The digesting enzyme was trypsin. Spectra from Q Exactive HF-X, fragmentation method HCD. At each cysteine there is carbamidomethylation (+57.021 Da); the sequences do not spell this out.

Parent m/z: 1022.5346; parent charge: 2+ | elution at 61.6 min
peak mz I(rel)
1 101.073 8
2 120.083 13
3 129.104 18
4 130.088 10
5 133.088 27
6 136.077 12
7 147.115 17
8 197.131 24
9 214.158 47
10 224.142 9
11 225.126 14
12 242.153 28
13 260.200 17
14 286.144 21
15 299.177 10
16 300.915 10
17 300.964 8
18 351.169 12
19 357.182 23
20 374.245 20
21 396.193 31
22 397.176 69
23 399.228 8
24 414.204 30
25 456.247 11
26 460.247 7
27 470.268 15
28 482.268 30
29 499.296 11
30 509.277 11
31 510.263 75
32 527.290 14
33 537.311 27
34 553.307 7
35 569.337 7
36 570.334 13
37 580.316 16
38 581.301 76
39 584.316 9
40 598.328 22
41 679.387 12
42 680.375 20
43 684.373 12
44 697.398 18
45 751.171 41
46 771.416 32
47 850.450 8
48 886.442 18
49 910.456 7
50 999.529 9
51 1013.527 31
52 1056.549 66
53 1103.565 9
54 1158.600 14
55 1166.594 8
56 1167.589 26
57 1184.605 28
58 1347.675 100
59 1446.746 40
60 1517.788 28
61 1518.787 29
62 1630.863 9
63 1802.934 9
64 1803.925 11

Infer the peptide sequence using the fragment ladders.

Precursor at m/z 1022.5346 and 2+, hence neutral mass 2043.055 Da.

We read the y series from the C-terminus, starting from water plus a proton (19.018):
y1 147.115: +128.097 = K
y2 260.200: +113.085 = L/I
y3 374.245: +114.045 = N
y4 537.311: +163.066 = Y
y6 771.416: +234.105 = maybe A + Y, or F + S, or H + P; order not shown
y7 886.442: +115.026 = D
y8 999.529: +113.087 = L/I
y9 1056.549: +57.020 = G
y10 1184.605: +128.056 = Q
y11 1347.675: +163.070 = Y
y12 1446.746: +99.071 = V
y13 1517.788: +71.042 = A
y14 1630.863: +113.075 = L/I
Between the last y ion and the whole peptide (MH+): 413.20 = an unread stretch

Take a proton (1.007) as the start and read the b series from the N-terminus:
b2 242.153: +241.146 = maybe L/I + Q; order not shown
b3 299.177: +57.024 = G
b4 414.204: +115.027 = D
b5 527.290: +113.086 = L/I
b6 598.328: +71.038 = A
b7 697.398: +99.070 = V

Sequence with mass gaps: [241.146 Da]GDLAVYQGLD[234.105 Da]YNLK. L stands for leucine or isoleucine, which have the same mass.

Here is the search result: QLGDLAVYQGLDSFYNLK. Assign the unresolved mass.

241.146 = QL (calculated 241.143)
234.105 = SF (calculated 234.100)
Calculated mass 2043.031 Da; observed 2043.055 Da.

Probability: 0.99
Annotated peaks: 101.073 is a1, 120.083 is Imm-F, 129.104 is y1-18, 130.088 is y1-17, 136.077 is Imm-Y, 147.115 is y1, 214.158 is a2, 224.142 is b2-18, 225.126 is b2-17, 242.153 is b2, 260.200 is y2, 286.144 is int LGD, 299.177 is b3, 357.182 is int GDLA, 374.245 is y3, 396.193 is b4-18, 397.176 is b4-17, 399.228 is int LGDL, 414.204 is b4, 499.296 is a5, 509.277 is b5-18, 510.263 is b5-17, 527.290 is b5, 537.311 is y4, 570.334 is a6, 580.316 is b6-18, 581.301 is b6-17, 598.328 is b6, 679.387 is b7-18, 680.375 is b7-17, 697.398 is b7, 771.416 is y6, 886.442 is y7, 999.529 is y8, 1013.527 is precursor-18^2, 1056.549 is y9, 1166.594 is y10-18, 1167.589 is y10-17, 1184.605 is y10, 1347.675 is y11, 1446.746 is y12, 1517.788 is y13, 1518.787 is y13 iso1, 1630.863 is y14, 1802.934 is y16, 1803.925 is y16 iso1